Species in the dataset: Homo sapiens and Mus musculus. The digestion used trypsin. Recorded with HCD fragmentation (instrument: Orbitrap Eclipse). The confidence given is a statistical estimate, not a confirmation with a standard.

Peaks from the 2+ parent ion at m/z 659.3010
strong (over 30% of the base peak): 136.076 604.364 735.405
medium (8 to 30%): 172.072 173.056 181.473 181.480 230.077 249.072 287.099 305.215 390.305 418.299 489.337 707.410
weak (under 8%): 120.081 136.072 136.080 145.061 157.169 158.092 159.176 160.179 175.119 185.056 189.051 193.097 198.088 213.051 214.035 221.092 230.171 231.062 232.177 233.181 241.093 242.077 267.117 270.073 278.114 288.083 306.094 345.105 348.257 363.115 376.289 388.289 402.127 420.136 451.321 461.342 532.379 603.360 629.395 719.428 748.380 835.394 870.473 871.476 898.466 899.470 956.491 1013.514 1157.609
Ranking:
- (tmtpro)-LADMYGGGDD	near certain, 99%
PTMs: a TMTpro tag on the N-terminus
Molecular formula: C49[13C]7H85N11[15N]2O21S
Calculated mass: 1316.5879 Da
Matched intensity: 76%
Measured neutral mass: 1316.587 Da
Order taken from the database: none
Assignments:
- b3+, 604.364
- imm. Y, 136.076
- b4+, 735.405
- b1+, 418.299
- y2+, 249.072
- internal-GD, 173.056
- internal-GGGD, 287.099
- internal-GGD, 230.077
- tag ion, 305.215
- internal-GGG, 172.072
- a1+, 390.305
- a4+, 707.410
- b2+, 489.337
- y2-H2O+, 231.062
- internal-GD-CO, 145.061
- y5-H2O+, 402.127
- internal-YG, 221.092
- y3-H2O+, 288.083
- a5+, 870.473
- y4-H2O+, 345.105
- b5+, 898.466
- y3+, 306.094
- y5+, 420.136
- internal-YGG, 278.114
- internal-YG-CO, 193.097
- a2+, 461.342
- y4+, 363.115